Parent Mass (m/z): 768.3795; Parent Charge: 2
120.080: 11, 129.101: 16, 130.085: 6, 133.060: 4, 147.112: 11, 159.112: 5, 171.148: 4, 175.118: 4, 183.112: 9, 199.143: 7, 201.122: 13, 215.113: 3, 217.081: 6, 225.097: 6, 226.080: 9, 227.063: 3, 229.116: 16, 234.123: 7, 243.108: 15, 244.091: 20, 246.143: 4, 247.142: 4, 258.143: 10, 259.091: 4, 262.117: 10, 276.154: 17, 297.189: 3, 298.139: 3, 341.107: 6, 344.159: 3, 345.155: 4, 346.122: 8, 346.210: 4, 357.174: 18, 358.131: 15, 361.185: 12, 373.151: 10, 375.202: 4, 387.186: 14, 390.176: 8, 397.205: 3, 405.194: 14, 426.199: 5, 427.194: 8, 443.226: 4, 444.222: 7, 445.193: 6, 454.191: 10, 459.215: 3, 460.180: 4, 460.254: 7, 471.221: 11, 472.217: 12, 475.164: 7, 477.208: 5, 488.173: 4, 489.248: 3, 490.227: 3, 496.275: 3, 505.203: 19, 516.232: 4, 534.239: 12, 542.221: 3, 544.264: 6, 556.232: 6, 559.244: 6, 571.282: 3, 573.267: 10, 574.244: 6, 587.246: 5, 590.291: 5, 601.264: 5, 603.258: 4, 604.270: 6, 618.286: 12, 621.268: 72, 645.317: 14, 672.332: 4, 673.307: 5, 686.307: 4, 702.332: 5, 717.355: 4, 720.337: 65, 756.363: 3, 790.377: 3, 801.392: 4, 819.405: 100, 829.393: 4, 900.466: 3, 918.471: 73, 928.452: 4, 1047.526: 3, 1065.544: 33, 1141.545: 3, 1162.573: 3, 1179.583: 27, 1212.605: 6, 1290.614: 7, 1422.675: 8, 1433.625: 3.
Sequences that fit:
1) IDQNFVVVSEEEK 99%
Molecular formula: C67H106N16O25
Monoisotopic mass: 1534.7515 Da
Bond coverage: 12 of 12
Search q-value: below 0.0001
Order taken from the database: none
Annotated peaks: 819.405 -> y7, 918.471 -> y8, 621.268 -> y5, 720.337 -> y6, 1065.544 -> y9, 1179.583 -> y10, 244.091 -> internal DQ, 505.203 -> internal DQNF, 357.174 -> b3, 276.154 -> y2, 229.116 -> b2, 129.101 -> y1-H2O, 243.108 -> internal QN, 358.131 -> internal DQN, 405.194 -> y3, 645.317 -> y11-H2O 2+, 387.186 -> y3-H2O, 201.122 -> a2, 361.185 -> internal NFV, 618.286 -> b5, 534.239 -> y4, 120.080 -> imm(F), 147.112 -> y1, 471.221 -> b4, 262.117 -> internal NF, 258.143 -> y2-H2O, 454.191 -> b4-NH3, 390.176 -> internal QNF, 346.122 -> internal SEE, 1422.675 -> y12, 460.254 -> internal NFVV, 475.164 -> internal SEEE, 234.123 -> internal NF-CO, 1290.614 -> y11-NH3, 199.143 -> internal VV, 217.081 -> internal SE, 130.085 -> y1-NH3, 445.193 -> internal VSEE, 601.264 -> b5-NH3, 702.332 -> y6-H2O, 590.291 -> y10 2+, 603.258 -> y5-H2O, 247.142 -> internal FV, 801.392 -> y7-H2O, 259.091 -> internal EE, 717.355 -> b6, 346.210 -> internal FVV, 171.148 -> internal VV-CO, 516.232 -> y4-H2O, 215.113 -> internal QN-CO, 1047.526 -> y9-H2O, 900.466 -> y8-H2O

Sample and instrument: Proteins were cut into peptides with trypsin. Instrument used: Orbitrap Exploris 480. Fragmentation used: HCD.